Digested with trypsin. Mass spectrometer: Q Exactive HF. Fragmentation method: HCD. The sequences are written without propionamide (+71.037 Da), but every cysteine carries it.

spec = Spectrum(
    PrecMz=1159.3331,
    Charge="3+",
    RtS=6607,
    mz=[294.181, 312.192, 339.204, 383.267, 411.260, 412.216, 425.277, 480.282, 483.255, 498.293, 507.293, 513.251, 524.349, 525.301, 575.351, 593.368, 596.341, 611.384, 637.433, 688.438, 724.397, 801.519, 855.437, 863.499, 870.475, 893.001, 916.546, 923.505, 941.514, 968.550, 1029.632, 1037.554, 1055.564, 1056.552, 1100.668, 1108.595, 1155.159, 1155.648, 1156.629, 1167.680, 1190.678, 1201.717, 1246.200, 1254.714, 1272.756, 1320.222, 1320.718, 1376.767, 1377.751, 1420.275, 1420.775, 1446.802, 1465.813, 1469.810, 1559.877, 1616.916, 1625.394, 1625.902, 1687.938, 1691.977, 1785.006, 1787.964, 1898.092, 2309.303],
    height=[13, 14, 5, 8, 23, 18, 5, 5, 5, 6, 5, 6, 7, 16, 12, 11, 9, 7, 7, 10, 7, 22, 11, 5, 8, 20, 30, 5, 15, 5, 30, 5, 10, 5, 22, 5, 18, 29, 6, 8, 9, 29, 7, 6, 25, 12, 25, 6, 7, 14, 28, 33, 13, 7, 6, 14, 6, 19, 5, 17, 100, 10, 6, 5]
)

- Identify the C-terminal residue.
  Residue: arginine (R).

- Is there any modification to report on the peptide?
  No, none to report.

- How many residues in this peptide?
  A total of 33 residues.

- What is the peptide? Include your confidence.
  1. LIPTLVSIMQAPADKIPAGLCATAIDILTTVVR (secure, 99%)

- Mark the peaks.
  294.181,int IPT-H2O
312.192,int IPT
339.204,int IPAG
411.260,int PTLV
425.277,b4
498.293,int PTLVS
513.251,int PAGLC
525.301,int PADKI
575.351,y5
637.433,b6
688.438,y6
801.519,y7
893.001,y17++
916.546,y8
1029.632,y9
1100.668,y10
1155.159,y22++
1167.680,b11
1190.678,y23++
1201.717,y11
1246.200,y24-NH3++
1254.714,y24++
1272.756,y12
1320.222,y25++
1320.718,y25++ M+1
1376.767,y26++
1420.275,y27++
1420.775,y27++ M+1
1446.802,y13
1469.810,y28++
1559.877,y14
1616.916,y15
1625.394,y31++
1625.902,y31++ M+1
1687.938,y16
1691.977,b16
1785.006,y17
1898.092,y18
2309.303,y22

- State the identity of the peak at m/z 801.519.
  m/z 801.519 is labelled y7, which refers to the last 7 residues (ILTTVVR), charge 1+.

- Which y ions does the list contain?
  y5, y6, y7, y8, y9, y10, y11, y12, y13, y14, y15, y16, y17, y18, y22, y23, y24, y25, y26, y27, y28 and y31.

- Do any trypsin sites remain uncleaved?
  1, on the C-terminal side of K15.

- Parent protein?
  Importin-9 (IPO9, Q96P70), residues 647 to 679.